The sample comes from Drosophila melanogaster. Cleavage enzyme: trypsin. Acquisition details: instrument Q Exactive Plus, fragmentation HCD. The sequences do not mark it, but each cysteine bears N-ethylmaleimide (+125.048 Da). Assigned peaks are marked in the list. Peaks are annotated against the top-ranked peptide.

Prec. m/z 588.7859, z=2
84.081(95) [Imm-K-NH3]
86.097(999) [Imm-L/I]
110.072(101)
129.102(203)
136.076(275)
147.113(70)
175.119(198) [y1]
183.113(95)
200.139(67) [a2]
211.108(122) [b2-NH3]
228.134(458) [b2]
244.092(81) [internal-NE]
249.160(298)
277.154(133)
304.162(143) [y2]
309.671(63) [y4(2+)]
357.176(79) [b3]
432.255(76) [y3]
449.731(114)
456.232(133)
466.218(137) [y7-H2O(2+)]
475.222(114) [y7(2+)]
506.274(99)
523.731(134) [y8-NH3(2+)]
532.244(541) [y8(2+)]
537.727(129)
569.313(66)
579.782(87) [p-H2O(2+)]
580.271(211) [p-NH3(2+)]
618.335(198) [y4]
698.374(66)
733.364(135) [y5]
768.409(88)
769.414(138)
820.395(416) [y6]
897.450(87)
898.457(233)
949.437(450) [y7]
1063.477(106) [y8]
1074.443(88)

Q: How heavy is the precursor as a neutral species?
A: Take the m/z, subtract 1.00728, multiply what remains by 2, and you get 1175.557 Da.

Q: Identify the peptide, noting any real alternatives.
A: LNESDWKER
Chance of being right: 0.99
Probably mixed in: YLEAQIHGSR, 2+, precursor 587.30. Ions: b2 277.15, y4 456.23, y5 569.31, y7 768.41, y8 897.45